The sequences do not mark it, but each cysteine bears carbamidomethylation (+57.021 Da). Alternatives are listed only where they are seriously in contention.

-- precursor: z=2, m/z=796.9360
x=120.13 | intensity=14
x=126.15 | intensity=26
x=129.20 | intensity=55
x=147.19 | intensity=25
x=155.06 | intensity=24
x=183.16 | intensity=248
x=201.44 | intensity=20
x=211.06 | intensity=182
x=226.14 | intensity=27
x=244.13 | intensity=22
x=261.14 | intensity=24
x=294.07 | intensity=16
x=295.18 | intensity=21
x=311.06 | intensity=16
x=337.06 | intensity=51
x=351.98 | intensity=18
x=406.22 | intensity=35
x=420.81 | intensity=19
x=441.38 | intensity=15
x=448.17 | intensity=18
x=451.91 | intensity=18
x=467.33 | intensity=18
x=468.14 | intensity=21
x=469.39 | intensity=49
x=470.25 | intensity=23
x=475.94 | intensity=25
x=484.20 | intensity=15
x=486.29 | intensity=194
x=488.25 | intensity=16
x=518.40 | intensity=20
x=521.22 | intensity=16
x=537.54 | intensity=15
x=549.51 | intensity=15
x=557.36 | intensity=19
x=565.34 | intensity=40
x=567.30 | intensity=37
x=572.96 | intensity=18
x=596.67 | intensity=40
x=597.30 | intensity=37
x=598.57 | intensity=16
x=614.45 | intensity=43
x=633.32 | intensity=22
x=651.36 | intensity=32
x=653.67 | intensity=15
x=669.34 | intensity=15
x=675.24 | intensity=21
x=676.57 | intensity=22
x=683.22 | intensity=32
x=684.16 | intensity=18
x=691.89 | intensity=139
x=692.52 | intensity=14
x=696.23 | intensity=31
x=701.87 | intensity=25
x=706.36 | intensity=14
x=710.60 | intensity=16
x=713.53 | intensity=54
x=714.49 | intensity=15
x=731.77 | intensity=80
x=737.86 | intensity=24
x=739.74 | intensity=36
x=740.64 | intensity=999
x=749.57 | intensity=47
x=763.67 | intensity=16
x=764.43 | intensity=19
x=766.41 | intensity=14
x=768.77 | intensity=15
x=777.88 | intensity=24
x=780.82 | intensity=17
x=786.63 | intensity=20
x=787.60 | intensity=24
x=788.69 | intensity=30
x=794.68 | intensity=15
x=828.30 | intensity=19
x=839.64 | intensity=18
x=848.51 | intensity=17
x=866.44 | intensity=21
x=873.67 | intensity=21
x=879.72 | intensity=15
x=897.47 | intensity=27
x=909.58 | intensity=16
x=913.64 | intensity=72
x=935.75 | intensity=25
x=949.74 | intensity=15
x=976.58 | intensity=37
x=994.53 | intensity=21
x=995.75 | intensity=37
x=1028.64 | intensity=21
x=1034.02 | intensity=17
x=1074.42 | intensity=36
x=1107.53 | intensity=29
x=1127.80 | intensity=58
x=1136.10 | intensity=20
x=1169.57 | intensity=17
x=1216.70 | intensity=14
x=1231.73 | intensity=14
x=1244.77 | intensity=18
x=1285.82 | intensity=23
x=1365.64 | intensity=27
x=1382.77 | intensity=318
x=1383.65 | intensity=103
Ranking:
- LPPGTVDSLVQPQNK: confident, 99%
Mods: none
Bonds covered: 11 of 14
Protein's organism: Methylorubrum extorquens
Peaks accounted for:
  147.19 y1 +K
  261.14 y2 +N
  486.29 y4 +PQ
  614.45 y5 +Q
  713.53 y6 +V
  913.64 y8 +SL
  1028.64 y9 +D
  1127.80 y10 +V
  1285.82 y12 +GT
  1382.77 y13 +P
  691.89 y13^2+
  740.64 y14^2+ +P
  211.06 b2 +LP
  565.34 b6
  1107.53 b11
  129.20 y1-H2O
  244.13 y2-NH3
  469.39 y4-NH3
  597.30 y5-NH3
  731.77 y14-H2O^2+
  749.57 b8-H2O
  183.16 a2
  714.49 y6 isotope
  1383.65 y13 isotope

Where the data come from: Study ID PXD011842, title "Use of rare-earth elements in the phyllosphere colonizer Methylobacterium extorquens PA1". Species sampled: Methylorubrum extorquens PA1. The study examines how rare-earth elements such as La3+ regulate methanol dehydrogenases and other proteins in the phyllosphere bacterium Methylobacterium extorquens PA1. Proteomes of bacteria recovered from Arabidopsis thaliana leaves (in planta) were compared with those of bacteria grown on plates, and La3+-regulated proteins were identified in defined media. Proteins were digested with trypsin. Instrument: Orbitrap Fusion (fragmentation by HCD). Fragment masses are of low resolution, good to about 0.5 m/z.